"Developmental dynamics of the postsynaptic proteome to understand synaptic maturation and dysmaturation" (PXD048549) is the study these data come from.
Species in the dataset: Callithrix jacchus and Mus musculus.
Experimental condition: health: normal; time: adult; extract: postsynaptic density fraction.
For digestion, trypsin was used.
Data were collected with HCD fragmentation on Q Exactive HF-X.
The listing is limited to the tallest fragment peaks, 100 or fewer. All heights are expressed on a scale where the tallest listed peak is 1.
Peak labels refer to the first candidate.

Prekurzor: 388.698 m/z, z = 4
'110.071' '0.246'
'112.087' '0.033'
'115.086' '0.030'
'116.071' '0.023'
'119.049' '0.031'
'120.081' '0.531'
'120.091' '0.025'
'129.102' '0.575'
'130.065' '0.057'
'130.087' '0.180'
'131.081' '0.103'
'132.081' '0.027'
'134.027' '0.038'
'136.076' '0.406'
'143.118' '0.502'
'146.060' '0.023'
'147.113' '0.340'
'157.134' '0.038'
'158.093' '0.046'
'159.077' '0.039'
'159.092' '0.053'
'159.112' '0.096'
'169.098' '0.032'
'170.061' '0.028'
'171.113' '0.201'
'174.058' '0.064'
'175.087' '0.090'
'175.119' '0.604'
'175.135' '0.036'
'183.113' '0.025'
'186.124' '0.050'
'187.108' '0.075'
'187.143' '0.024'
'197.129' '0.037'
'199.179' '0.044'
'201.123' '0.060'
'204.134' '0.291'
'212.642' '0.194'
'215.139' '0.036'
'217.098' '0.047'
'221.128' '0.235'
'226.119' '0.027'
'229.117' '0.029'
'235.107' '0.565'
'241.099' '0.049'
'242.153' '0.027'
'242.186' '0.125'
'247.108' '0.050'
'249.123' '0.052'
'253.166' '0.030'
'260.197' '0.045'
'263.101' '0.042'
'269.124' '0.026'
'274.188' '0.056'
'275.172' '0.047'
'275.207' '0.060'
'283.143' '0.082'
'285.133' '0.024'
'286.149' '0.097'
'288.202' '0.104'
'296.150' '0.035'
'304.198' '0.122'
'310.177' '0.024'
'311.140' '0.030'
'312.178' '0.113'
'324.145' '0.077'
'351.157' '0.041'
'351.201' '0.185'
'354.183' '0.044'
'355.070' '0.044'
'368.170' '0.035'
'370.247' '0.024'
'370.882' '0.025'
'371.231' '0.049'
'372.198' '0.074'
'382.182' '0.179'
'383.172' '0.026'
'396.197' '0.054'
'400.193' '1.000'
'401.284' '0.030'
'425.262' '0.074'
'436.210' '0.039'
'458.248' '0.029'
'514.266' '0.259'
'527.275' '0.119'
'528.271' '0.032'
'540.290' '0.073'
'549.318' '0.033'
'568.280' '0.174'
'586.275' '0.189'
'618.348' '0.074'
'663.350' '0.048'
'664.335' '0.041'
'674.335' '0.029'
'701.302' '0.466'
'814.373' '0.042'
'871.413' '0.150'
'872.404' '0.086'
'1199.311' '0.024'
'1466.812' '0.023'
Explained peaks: {"y1": 175.119, "y2": 312.178, "y3": 425.262, "y4": 586.275, "y5": 701.302, "y5^2": 351.157, "y6": 814.373, "y7": 871.413, "y7^2": 436.210, "y9^2": 528.271, "b2": 286.149, "b3": 400.193, "b4^2": 249.123, "b5": 568.280, "y1-NH3": 158.093, "y4-NH3^2": 285.133, "b2-NH3": 269.124, "b3-H2O": 382.182, "b3-NH3": 383.172, "b6-H2O": 663.350, "b6-NH3": 664.335, "a3": 372.198, "a5": 540.290, "imm H": 110.071, "imm R-NH3": 112.087}
Proposed peptides: {"ERNPALGIDC[Carboxymethyl]LHR": "99%"}
PTMs: carboxymethylation on C10 | Chemical formula: C64H106N22O21S | Explained intensity: 34% | Cleavages seen: 11 of 12 | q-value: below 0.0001 | Protein's organism: Callithrix jacchus | Neutral mass: 1550.763 Da